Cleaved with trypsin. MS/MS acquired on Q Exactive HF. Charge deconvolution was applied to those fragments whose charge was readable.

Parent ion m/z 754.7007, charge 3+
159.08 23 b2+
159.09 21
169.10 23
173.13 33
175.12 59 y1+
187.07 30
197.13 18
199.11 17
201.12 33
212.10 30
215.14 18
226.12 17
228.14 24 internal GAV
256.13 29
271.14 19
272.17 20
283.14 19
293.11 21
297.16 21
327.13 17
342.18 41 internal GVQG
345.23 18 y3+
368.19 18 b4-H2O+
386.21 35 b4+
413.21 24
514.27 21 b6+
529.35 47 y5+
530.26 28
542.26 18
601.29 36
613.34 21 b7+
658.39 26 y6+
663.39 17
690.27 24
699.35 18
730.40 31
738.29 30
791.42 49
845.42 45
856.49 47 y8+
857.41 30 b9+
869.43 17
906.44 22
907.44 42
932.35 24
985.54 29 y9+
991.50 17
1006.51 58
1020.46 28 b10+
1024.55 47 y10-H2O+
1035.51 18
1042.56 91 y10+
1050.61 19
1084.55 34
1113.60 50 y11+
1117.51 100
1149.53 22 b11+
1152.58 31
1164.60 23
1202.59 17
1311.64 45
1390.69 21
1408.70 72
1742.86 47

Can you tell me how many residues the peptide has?
22 residues.

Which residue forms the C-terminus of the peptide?
Arginine (R)

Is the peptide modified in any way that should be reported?
No reportable modification.

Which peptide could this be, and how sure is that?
{"TGVQGAVDEYEAGETPEAIVAR": 0.99}

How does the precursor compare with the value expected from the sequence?
Calculation gives m/z 754.7010, hence an error of -0.4 ppm.

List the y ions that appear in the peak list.
y1, y3, y5, y6, y8, y9, y10 and y11.